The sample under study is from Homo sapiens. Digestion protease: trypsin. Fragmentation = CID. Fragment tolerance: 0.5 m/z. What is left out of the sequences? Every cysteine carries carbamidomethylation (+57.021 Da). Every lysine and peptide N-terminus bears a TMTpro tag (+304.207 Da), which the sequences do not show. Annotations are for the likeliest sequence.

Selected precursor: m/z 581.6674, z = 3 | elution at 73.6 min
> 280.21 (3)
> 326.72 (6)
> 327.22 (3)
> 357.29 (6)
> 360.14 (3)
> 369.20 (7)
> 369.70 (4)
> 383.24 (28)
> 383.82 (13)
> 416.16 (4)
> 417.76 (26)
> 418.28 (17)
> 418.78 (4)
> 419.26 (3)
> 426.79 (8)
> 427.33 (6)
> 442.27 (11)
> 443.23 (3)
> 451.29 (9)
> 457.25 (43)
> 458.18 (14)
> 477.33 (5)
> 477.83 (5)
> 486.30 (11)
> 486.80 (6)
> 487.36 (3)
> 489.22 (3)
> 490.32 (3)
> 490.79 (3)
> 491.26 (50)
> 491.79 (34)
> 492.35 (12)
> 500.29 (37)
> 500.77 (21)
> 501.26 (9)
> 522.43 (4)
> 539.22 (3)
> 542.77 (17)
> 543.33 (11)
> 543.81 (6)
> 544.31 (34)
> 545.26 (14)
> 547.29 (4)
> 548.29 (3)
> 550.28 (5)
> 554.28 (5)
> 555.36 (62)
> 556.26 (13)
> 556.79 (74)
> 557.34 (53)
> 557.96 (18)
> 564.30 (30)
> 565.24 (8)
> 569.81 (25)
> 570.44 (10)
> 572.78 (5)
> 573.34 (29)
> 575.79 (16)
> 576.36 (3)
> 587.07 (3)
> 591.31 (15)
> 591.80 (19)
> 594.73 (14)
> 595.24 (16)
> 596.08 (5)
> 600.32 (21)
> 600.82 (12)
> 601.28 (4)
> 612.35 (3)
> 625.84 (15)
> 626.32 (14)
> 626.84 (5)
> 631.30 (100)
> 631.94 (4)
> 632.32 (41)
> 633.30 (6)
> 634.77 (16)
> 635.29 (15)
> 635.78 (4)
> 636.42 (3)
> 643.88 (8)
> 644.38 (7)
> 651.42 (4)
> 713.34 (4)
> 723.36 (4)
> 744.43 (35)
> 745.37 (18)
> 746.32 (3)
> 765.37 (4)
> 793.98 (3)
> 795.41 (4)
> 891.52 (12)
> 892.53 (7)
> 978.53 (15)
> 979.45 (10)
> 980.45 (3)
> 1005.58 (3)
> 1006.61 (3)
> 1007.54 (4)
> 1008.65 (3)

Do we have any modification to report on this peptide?
No, none to report.

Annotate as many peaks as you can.
360.14 y3+ +GQR
457.25 y4+ +P
544.31 y5+ +S
631.30 y6+ +S
744.43 y7+ +L
891.52 y8+ +F
978.53 y9+ +S
594.73 y11++ +PL
651.42 y12++ +L
442.27 b1+ +H
555.36 b2+ +L
383.24 b4++ +PL
500.29 b6++ +SF
556.79 b7++ +L
600.32 b8++ +S
643.88 b9++ +S
491.26 b6-H2O++
591.31 b8-H2O++
575.79 precursor-H2O+++
443.23 b1+ 13C
458.18 y4+ 13C
545.26 y5+ 13C
556.26 b2+ 13C
745.37 y7+ 13C
892.53 y8+ 13C
979.45 y9+ 13C

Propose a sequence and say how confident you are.
HLPLSFLSSPGQR (confidence 0.99)

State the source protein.
Sterol regulatory element-binding protein 2 (SREBF2, Q12772), residues 1090 to 1102.

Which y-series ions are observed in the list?
y3, y4, y5, y6, y7, y8, y9, y11 and y12.

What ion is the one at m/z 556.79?
m/z 556.79 represents b7++, namely the first 7 residues (HLPLSFL), charge 2+.

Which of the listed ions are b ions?
b1, b2, b4, b6, b7, b8 and b9.